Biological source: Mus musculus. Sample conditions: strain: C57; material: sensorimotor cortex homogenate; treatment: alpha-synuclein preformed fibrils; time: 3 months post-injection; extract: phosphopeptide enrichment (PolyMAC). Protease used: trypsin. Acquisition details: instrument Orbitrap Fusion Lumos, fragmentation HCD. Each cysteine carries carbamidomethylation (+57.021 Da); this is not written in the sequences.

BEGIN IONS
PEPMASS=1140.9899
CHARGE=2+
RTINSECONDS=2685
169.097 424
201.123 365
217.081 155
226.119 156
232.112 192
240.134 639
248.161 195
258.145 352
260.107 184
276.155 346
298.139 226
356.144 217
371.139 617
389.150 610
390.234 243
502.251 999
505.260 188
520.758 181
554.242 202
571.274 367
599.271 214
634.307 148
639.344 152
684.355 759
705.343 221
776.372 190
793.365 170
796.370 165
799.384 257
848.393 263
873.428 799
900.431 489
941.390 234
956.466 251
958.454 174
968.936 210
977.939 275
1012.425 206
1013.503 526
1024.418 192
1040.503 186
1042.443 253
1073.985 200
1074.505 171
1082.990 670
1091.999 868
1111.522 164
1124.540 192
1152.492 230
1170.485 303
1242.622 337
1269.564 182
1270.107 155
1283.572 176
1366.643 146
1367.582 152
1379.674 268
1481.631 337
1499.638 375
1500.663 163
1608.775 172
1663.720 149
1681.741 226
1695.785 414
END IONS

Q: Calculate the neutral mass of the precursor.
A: The m/z less the proton mass (1.00728), all multiplied by 2, is 2279.965 Da.

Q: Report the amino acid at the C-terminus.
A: The residue is lysine (K).

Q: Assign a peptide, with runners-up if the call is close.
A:
1. EVCVSGGDHTQLTDLS[Phospho]PEEK | 99%

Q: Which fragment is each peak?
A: 201.123 a2 | 217.081 int TD | 232.112 int VC-CO | 258.145 y2-H2O | 260.107 int VC | 276.155 y2 | 356.144 int PEE | 371.139 b3-H2O | 389.150 b3 | 502.251 y4 | 571.274 y5-H3PO4 | 684.355 y6-H3PO4 | 776.372 y14-H3PO4++ | 799.384 y7-H3PO4 | 848.393 y16-H3PO4++ | 900.431 y8-H3PO4 | 941.390 b9 | 977.939 y18-H3PO4++ | 1024.418 b10-H2O | 1091.999 parent-H3PO4++ | 1170.485 b11 | 1242.622 y11-H3PO4 | 1283.572 b12 | 1367.582 b13-NH3 | 1379.674 y12-H3PO4 | 1481.631 b14-H2O | 1499.638 b14 | 1681.741 b16-H3PO4 | 1695.785 y16-H3PO4

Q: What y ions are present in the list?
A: y2 and y4.

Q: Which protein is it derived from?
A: A-kinase anchor protein 12 (Akap12, Q9WTQ5), residues 452 to 471.

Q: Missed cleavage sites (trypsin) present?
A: No.

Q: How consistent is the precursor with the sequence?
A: The mass error is +1.5 ppm, as the calculated m/z is 1140.9881.